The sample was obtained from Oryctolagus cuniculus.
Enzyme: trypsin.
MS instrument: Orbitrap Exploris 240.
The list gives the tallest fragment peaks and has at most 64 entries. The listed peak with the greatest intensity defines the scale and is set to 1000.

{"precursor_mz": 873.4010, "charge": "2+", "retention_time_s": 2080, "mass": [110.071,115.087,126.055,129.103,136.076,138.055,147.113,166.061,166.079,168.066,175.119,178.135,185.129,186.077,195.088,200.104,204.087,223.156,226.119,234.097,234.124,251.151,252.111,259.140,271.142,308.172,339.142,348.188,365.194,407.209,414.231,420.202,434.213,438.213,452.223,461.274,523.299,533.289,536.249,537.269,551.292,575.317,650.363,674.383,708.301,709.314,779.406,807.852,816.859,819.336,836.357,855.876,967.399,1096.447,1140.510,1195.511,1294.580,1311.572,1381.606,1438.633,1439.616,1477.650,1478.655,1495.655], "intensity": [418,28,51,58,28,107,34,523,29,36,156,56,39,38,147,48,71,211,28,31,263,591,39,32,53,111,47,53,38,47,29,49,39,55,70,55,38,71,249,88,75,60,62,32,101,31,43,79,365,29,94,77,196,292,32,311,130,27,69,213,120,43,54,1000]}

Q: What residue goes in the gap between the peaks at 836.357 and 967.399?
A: Taking the difference yields 131.042, in agreement with methionine (M), residue mass 131.040.

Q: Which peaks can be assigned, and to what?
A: 1495.655 [y14]; 251.151 [b2]; 110.071 [imm(H)]; 816.859 [y15++]; 1195.511 [y10]; 1096.447 [y9]; 536.249 [y4]; 1438.633 [y13]; 223.156 [a2]; 967.399 [y8]; 175.119 [y1]; 195.088 [int(HG)]; 1294.580 [y11]; 308.172 [b3]; 708.301 [y6]; 836.357 [y7]; 807.852 [y15-H2O++]; 551.292 [b6]; 533.289 [b6-H2O]; 452.223 [b5]; 1381.606 [y12]; 650.363 [b7]; 1478.655 [y14-H2O 13C]; 339.142 [int(HGGS)]; 407.209 [y3]; 779.406 [b8]; 1477.650 [y14-H2O]; 434.213 [b5-H2O]; 252.111 [int(HGG)]; 523.299 [a6]; 365.194 [b4]; 259.140 [y2-NH3]; 819.336 [y7-NH3]

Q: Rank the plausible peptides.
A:
#1 IHGGSVVEMQGDEMTR | 99%

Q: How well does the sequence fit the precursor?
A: Against the calculated m/z of 873.4009, the error is +0.1 ppm.

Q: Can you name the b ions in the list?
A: b2, b3, b4, b5, b6, b7 and b8.

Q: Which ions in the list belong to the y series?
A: y1, y3, y4, y6, y7, y8, y9, y10, y11, y12, y13, y14 and y15.